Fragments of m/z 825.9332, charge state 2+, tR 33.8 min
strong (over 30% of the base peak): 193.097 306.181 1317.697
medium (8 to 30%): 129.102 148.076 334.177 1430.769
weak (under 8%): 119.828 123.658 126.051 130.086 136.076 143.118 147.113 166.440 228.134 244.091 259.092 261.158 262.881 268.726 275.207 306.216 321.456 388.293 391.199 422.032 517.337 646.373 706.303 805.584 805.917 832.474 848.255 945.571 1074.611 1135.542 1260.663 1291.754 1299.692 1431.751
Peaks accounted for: 147.113 -> y1 | 275.207 -> y2 | 388.293 -> y3 | 517.337 -> y4 | 646.373 -> y5 | 832.474 -> y7 | 945.571 -> y8 | 1074.611 -> y9 | 1260.663 -> y11 | 1317.697 -> y12 | 1430.769 -> y13 | 334.177 -> b2 | 391.199 -> b3 | 706.303 -> b6 | 129.102 -> y1-H2O | 130.086 -> y1-NH3 | 1299.692 -> y12-H2O | 193.097 -> a1 | 306.181 -> a2 | 228.134 -> internal LGG | 244.091 -> internal GGE | 259.092 -> internal EE | 136.076 -> Y immonium
Best match: [Carbamidomethyl]-YLGGEELSVEEIKK
P(correct): 0.80
Runners-up: other (prob. 0.20)
Measured neutral mass: 1649.852 Da

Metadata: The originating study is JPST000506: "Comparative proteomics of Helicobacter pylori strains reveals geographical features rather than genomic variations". Sample conditions: organism: Helicobacter pylori. Digest: trypsin.